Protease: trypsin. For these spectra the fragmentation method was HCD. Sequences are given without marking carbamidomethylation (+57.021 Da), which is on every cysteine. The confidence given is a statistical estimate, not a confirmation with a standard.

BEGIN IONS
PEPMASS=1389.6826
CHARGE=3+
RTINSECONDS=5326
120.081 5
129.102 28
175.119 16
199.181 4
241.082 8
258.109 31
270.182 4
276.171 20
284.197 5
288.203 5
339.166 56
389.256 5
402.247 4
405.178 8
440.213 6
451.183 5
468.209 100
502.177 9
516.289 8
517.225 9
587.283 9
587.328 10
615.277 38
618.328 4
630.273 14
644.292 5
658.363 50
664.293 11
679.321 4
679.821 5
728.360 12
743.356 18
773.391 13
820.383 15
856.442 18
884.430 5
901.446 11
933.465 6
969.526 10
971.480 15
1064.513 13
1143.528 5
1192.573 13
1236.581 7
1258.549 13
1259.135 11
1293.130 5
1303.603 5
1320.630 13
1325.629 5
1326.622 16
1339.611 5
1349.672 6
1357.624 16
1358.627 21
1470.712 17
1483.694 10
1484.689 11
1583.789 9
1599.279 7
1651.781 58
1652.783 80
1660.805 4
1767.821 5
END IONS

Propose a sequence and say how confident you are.
[Gln->pyro-Glu]-QVQEFLKDGDDVIIIGVFKGESDPAYQQYQDAANNLR
Chance of being right: 99%
Lower-ranked matches: -

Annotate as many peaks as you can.
120.081 immonium F, 175.119 y1, 258.109 int QE, 270.182 int IGV, 276.171 int FK, 284.197 int IIG, 288.203 y2, 339.166 b3, 389.256 int FLK, 402.247 y3, 405.178 int QEF, 440.213 a4, 451.183 b4-17, 468.209 b4, 516.289 y4, 587.283 a5, 587.328 y5, 615.277 b5, 658.363 y6, 679.321 b12^2, 679.821 b12^2 13C, 728.360 b6, 773.391 y7, 884.430 y8-17, 901.446 y8, 971.480 b8, 1064.513 y9, 1143.528 b10, 1192.573 y10, 1258.549 b11, 1303.603 y11-17, 1320.630 y11, 1339.611 b12-18, 1357.624 b12, 1358.627 b12 13C, 1470.712 b13, 1483.694 y12, 1484.689 y12 13C, 1583.789 b14, 1651.781 y14, 1652.783 y14 13C